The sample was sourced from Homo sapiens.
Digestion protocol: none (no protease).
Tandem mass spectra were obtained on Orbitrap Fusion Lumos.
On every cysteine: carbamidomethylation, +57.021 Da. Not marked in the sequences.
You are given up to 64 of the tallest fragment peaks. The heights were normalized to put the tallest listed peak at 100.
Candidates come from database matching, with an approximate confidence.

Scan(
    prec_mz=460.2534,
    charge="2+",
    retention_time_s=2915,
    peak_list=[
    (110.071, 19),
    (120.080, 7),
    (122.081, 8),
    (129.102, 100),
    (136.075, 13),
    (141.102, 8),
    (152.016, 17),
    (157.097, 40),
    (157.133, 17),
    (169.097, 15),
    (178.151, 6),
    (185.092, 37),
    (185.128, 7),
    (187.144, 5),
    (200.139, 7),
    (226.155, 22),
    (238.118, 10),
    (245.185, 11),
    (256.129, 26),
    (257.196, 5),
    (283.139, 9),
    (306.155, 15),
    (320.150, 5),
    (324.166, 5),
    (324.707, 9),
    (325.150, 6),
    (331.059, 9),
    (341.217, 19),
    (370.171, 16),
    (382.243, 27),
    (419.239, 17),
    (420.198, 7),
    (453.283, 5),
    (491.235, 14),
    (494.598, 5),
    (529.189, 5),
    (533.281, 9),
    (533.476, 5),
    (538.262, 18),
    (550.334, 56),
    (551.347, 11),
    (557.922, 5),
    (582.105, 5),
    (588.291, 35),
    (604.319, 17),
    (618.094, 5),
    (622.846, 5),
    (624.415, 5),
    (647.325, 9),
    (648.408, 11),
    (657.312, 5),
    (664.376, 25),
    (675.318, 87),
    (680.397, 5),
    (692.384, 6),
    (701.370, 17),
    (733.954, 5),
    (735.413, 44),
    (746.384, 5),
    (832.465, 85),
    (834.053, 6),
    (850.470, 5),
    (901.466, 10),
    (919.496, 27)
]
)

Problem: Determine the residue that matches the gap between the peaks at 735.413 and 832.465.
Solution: They sit 97.052 apart, and that matches proline (P) (residue mass 97.053).

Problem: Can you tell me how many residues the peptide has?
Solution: A total of 9 residues.

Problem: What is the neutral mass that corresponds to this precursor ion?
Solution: 918.492 Da = 2 × (m/z − 1.00728).

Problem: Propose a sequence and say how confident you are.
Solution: {"SPANPAHIL": 0.99}

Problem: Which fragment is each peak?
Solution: 245.185 -> y2, 382.243 -> y3, 453.283 -> y4, 550.334 -> y5, 664.376 -> y6, 735.413 -> y7, 832.465 -> y8, 185.092 -> b2, 256.129 -> b3, 370.171 -> b4, 538.262 -> b6, 675.318 -> b7, 238.118 -> b3-H2O, 657.312 -> b7-H2O, 157.097 -> a2, 647.325 -> a7, 919.496 -> p, 141.102 -> internal PA-CO, 169.097 -> internal PA, 283.139 -> internal PAN, 306.155 -> internal PAH, 419.239 -> internal PAHI, 420.198 -> internal NPAH, 588.291 -> internal PANPAH, 110.071 -> immonium H